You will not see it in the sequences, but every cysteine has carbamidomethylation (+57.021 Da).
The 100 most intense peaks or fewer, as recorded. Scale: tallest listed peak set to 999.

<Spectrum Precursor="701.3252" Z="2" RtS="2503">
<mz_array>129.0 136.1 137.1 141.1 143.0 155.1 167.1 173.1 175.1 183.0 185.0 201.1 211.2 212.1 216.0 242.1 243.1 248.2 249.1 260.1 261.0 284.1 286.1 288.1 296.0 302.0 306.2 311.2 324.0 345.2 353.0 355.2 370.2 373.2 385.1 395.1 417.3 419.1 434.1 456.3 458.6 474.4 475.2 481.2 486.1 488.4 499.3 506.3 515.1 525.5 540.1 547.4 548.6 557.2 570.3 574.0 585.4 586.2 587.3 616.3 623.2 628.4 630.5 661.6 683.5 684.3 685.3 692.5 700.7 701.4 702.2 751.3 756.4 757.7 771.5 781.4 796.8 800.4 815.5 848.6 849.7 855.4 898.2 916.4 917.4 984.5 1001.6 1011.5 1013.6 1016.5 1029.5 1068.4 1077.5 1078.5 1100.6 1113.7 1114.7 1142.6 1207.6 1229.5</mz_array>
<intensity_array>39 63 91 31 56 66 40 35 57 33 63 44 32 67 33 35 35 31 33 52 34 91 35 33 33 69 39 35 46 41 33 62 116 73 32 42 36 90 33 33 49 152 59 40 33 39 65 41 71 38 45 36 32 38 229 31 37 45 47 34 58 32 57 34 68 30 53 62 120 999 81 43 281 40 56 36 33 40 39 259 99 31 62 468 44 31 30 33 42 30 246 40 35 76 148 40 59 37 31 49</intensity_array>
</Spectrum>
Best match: ATEALCWAEGQR(+10.01) - 99%
Modified residues: a heavy SILAC label on R12
Precursor mass error: -1.7 ppm
Explained intensity: 33%
Backbone bonds with an ion: 9 of 11
Source protein: U3 small nucleolar RNA-associated protein 4 homolog (UTP4, Q969X6)
Location: 62-73
Taxon: Homo sapiens
Peaks accounted for: 185.0: y1; 370.2: y3; 499.3: y4; 570.3: y5; 756.4: y6; 916.4: y7; 1029.5: y8; 1100.6: y9; 1229.5: y10; 173.1: b2; 302.0: b3; 373.2: b4; 486.1: b5; 167.1: y1-18; 481.2: y4-18; 1011.5: y8-18; 155.1: b2-18; 284.1: b3-18; 355.2: b4-18; 628.4: b6-18; 345.2: a4; 692.5: prec-18^2; 917.4: y7 M+1

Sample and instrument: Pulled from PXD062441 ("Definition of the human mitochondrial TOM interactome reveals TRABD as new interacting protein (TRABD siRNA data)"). Biological source: Homo sapiens. The sample: strain: HEK293 Flp-In T-REx; material: whole cell lysate; medium: SILAC DMEM high glucose with 10% dialyzed FBS; time: 72 h after siRNA transfection; silac mix: TRABD siRNA versus non-targeting siRNA. Digestion: trypsin. Fragment spectra were generated by HCD and measured on Orbitrap Ascend. Low-resolution MS/MS; allow 0.5 m/z on fragment masses.